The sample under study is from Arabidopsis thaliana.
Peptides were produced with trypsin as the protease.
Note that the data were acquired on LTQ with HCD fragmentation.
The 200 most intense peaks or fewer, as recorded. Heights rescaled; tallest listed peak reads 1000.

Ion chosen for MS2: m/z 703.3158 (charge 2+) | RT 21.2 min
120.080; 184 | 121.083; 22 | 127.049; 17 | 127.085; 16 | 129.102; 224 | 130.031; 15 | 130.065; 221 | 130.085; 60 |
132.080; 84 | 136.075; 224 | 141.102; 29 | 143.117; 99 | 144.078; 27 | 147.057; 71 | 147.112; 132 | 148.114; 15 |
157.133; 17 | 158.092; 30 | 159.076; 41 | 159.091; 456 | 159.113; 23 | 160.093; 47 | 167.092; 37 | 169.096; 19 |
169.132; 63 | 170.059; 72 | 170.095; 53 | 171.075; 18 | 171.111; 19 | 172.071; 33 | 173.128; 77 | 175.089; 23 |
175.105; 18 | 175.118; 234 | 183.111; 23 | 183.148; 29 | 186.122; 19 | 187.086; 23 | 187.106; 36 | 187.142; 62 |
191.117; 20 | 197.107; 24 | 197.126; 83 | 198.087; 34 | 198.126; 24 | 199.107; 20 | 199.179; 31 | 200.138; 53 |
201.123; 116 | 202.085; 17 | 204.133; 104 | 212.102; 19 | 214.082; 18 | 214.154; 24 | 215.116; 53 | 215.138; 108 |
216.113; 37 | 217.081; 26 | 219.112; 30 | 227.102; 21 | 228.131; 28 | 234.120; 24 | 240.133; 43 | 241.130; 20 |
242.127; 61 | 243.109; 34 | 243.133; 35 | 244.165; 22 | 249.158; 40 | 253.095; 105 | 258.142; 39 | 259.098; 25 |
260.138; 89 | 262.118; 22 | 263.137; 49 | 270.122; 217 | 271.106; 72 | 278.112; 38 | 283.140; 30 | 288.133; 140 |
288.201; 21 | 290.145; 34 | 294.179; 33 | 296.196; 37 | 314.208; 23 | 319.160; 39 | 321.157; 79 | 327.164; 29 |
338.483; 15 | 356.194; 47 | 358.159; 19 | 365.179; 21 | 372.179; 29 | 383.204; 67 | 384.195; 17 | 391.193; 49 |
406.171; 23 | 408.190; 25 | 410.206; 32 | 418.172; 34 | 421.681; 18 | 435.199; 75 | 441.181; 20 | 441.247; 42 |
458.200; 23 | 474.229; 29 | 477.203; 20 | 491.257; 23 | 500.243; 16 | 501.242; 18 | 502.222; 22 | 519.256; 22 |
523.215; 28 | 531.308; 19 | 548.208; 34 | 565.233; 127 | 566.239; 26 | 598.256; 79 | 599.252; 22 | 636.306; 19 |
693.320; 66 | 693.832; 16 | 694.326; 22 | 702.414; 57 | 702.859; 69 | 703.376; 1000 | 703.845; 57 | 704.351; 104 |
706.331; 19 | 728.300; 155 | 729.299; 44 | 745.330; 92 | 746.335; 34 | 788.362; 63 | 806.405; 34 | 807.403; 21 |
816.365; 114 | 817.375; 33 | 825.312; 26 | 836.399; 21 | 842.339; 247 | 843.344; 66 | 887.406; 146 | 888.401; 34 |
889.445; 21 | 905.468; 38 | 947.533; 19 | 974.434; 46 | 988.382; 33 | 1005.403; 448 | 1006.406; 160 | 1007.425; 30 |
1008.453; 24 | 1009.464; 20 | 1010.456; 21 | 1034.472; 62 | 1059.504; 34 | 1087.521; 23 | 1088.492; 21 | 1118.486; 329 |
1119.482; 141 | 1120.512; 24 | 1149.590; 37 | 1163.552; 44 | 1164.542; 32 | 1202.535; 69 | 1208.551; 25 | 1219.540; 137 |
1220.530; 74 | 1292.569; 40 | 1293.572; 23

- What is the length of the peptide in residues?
  10 residues.

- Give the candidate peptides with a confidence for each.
  WTIYNYC[Propionamide]TDR (fairly high)

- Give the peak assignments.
  Imm-W 159.091, y7 1005.403, y8 1118.486, y6 842.339, y1 175.118, Imm-Y 136.075, b2-H2O 270.122, y7 13C 1006.406, y5 728.300, y8 13C 1119.482, b2 288.133, y9 1219.540, y4 565.233, int(TI) 215.138, a2 260.138, int(TI-H2O) 197.126, b3-H2O 383.204, y6 13C 843.344, int(TI-CO) 187.142, y3 391.193, Imm-W 13C 160.093, y5 13C 729.299, int(YN) 278.112, y4-NH3 548.208, y2 290.145, y7-NH3 988.382, y1-NH3 158.092, y6-NH3 825.312, int(TD) 217.081, y4 13C 566.239